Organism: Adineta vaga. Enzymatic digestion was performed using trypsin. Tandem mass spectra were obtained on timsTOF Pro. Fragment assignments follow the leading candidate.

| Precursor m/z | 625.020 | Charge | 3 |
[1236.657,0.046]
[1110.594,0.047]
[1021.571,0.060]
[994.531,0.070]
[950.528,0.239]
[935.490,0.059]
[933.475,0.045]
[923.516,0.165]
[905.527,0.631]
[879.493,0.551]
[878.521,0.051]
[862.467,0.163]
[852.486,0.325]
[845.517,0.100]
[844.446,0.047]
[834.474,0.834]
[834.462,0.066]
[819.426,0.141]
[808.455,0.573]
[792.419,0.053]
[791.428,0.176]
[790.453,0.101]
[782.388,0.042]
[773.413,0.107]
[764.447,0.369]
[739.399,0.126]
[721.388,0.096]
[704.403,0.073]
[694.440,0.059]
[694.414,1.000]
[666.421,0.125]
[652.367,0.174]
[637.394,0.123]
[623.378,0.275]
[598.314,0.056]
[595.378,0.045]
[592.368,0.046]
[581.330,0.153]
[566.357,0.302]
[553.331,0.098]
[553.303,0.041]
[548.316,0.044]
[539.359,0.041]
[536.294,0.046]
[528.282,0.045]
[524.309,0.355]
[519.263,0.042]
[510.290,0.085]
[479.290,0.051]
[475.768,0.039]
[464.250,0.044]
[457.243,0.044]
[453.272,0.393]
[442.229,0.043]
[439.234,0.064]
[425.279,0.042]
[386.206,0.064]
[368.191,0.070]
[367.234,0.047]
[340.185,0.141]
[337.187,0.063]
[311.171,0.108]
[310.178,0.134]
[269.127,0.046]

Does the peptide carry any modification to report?
No reportable modification.

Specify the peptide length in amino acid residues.
Length: 19 residues.

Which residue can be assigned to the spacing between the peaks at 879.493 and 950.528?
Delta = 71.035; match: alanine (A) (residue mass 71.037).

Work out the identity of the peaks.
* 310.178 = y2
* 340.185 = PLE internal
* 386.206 = NGLT internal
* 425.279 = a4
* 453.272 = b4
* 475.768 = y9 2+
* 510.290 = PLEIG internal
* 524.309 = y4
* 566.357 = b5
* 581.330 = PLEIGA internal
* 623.378 = b6
* 637.394 = y5
* 666.421 = a7
* 694.414 = b7
* 790.453 = y7-H2O
* 791.428 = y7-NH3
* 808.455 = y7
* 834.474 = b9-H2O
* 852.486 = b9
* 862.467 = y8-NH3
* 879.493 = y8
* 923.516 = b10
* 950.528 = y9
* 1021.571 = y10
* 1236.657 = b14

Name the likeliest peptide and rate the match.
IPLEIGAASAAANGLTLYK
P(correct): 99%

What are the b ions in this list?
b4, b5, b6, b7, b9, b10 and b14.

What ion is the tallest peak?
That's b7 at m/z 694.414, in other words the first 7 residues (IPLEIGA), charge 1+.

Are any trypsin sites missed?
No site was missed.